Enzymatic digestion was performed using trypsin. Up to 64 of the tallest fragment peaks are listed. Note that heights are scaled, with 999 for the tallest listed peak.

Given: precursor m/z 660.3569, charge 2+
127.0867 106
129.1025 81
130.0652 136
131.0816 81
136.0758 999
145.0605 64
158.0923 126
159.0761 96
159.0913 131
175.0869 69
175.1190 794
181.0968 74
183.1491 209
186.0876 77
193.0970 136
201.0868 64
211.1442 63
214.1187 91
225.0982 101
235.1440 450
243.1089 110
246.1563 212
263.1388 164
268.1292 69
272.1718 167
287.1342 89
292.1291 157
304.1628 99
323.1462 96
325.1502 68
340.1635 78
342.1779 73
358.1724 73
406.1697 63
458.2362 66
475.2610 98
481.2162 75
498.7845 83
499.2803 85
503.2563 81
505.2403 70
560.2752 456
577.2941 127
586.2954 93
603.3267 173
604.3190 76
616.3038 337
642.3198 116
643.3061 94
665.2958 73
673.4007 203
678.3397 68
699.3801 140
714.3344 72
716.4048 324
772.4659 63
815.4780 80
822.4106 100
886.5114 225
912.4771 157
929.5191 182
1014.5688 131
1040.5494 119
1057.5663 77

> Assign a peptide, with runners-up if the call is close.
VYQNVIQK(carb)ER
Certainty: 0.90

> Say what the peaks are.
y1 (175.1190) | y2 (304.1628) | y3 (475.2610) | y4 (603.3267) | y5 (716.4048) | y6 (815.4780) | y7 (929.5191) | y8 (1057.5663) | b2 (263.1388) | b4 (505.2403) | b5 (604.3190) | y1-NH3 (158.0923) | y2-NH3 (287.1342) | y3-NH3 (458.2362) | y7-NH3 (912.4771) | y8-NH3 (1040.5494) | b5-H2O (586.2954) | b6-H2O (699.3801) | a2 (235.1440) | internal-NV (214.1187) | internal-QN (243.1089) | internal-YQ (292.1291) | internal-QNV (342.1779) | internal-YQN (406.1697) | immonium Y (136.0758)

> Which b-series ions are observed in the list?
b2, b4 and b5.

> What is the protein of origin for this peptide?
CTP synthase (PTSG_04778, F2U9N8, Salpingoeca rosetta), residues 105 to 114.